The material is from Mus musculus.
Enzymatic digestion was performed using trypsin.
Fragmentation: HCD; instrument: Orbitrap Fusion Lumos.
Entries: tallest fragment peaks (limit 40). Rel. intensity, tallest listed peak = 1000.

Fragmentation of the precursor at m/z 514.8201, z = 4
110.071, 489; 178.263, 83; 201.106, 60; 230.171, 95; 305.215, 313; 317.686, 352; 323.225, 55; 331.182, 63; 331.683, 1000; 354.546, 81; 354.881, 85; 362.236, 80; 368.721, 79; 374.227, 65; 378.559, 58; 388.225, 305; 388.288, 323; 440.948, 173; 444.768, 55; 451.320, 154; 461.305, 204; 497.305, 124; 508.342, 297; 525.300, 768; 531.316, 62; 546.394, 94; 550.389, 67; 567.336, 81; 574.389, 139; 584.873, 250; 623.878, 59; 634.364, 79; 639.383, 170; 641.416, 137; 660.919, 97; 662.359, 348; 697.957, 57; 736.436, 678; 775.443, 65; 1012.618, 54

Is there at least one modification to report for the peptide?
Reportable modification: yes; a TMTpro tag on the N-terminus, a TMTpro tag on K6 and a TMTpro tag on K10.

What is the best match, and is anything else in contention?
[TMTpro]-GYHLLK[TMTpro]PMGK[TMTpro]
Est. probability: 0.99
Could also be: nothing close

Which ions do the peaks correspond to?
m/z 451.320: y1
m/z 508.342: y2
m/z 639.383: y3
m/z 736.436: y4
m/z 368.721: y4++
m/z 584.873: y5++
m/z 641.416: y6++
m/z 697.957: y7++
m/z 362.236: b1
m/z 525.300: b2
m/z 662.359: b3
m/z 331.683: b3++
m/z 775.443: b4
m/z 388.225: b4++
m/z 444.768: b5++
m/z 660.919: b6++
m/z 440.948: b6+++
m/z 497.305: a2
m/z 634.364: a3
m/z 546.394: internal LK[TMTpro]
m/z 110.071: imm. H
m/z 305.215: tag ion

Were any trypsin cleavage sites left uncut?
Zero.

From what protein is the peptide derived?
Synaptic vesicle membrane protein VAT-1 homolog (Vat1, Q62465), residues 285 to 294.

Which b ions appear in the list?
b1, b2, b3, b4, b5 and b6.